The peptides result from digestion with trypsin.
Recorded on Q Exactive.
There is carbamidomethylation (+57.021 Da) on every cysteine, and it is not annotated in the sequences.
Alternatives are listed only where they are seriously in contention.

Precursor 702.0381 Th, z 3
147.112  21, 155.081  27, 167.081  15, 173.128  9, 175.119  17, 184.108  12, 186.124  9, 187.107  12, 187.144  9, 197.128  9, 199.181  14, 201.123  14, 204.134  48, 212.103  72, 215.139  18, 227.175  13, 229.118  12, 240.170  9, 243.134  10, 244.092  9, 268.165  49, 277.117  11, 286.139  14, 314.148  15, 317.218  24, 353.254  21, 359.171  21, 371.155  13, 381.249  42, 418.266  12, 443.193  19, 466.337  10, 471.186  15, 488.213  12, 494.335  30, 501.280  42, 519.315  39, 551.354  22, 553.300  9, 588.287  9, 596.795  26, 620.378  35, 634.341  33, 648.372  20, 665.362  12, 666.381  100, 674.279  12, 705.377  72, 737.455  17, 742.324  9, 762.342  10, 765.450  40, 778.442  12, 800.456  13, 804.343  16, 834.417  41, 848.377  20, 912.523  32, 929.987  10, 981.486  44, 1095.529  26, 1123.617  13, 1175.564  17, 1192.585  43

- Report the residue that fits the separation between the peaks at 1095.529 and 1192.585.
  The separation is 97.056, consistent with proline (P) at residue mass 97.053.

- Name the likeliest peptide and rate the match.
  PGILLGDVFPNFEADTTIGK, 0.99

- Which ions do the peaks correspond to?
  b7 = 666.381, PN internal = 212.103, y7 = 705.377, b3 = 268.165, y2 = 204.134, y9 = 981.486, y11 = 1192.585, b4 = 381.249, y8 = 834.417, b8 = 765.450, y5 = 519.315, y6 = 634.341, b9 = 912.523, b5 = 494.335, b2 = 155.081, y10 = 1095.529, y11++ = 596.795, y3 = 317.218, b6 = 551.354, FPN internal = 359.171, y1 = 147.112, a4 = 353.254, b7-H2O = 648.372, TI internal = 215.139, a8 = 737.455, y11-NH3 = 1175.564, LGD internal = 286.139, IL-CO internal = 199.181, y4-NH3++ = 201.123, IL internal = 227.175, b11 = 1123.617, PN-CO internal = 184.108, y4 = 418.266, PNFE internal = 488.213, PNFEAD internal = 674.279, y2-NH3 = 187.107, FE internal = 277.117, a5 = 466.337, y11-NH3++ = 588.287, TI-H2O internal = 197.128, TI-CO internal = 187.144, y2-H2O = 186.124, a3 = 240.170